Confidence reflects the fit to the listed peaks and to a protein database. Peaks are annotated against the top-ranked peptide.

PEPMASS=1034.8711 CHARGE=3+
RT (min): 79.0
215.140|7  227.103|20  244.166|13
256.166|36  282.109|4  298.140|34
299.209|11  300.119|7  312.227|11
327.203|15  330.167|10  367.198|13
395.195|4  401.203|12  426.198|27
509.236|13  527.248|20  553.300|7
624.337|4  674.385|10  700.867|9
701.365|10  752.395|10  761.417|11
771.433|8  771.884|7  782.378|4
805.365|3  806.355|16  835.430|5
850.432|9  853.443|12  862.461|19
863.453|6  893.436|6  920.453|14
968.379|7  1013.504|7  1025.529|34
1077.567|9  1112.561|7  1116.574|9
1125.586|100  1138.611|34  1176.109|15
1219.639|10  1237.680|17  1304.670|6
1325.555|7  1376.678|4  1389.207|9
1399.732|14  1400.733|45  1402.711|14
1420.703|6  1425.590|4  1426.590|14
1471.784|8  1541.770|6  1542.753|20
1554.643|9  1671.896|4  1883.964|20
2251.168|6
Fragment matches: y22²⁺ = 1125.59, y13 = 1400.73, b3 = 256.17, y10 = 1025.53, y11 = 1138.61, internal APE = 298.14, internal PEAQ = 426.20, internal PE = 227.10, y18 = 1883.96, internal PEAQT = 527.25, y9 = 862.46, y12 = 1237.68, b4 = 327.20, y23²⁺ = 1176.11, internal TPPA = 367.20, y2 = 244.17, b9 = 853.44, y8 = 761.42, a4 = 299.21, b8 = 752.40, b13 = 1219.64, y7 = 674.39, y22-H2O²⁺ = 1116.57, y14 = 1471.78, internal PDS = 300.12, b6 = 553.30, b9-H2O = 835.43, b7 = 624.34, internal PDS-H2O = 282.11, y16 = 1671.90
Best hit: IAAAPEAQTPPATPDSLAYVIYTSGSTGKPK
ID confidence: 99%
Other candidates: none
Elemental formula: C139H220N34O46; Error: -0.2 ppm; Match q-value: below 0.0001; Protein match: Non-ribosomal peptide synthetase (MXAN_2796, Q1D8L0); Taxon: Myxococcus xanthus; Precursor neutral mass: 3101.591 Da; Order not fixed by the main ion series: I1-A3, P5-E6, P10-T13, P14-D15, S16-L17, G25-K29, P30-K31

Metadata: The material is from Myxococcus xanthus DK 1622. The sample: strain: DK1622 derivative. Digestion was done with trypsin. Mass spectrometer: Q Exactive.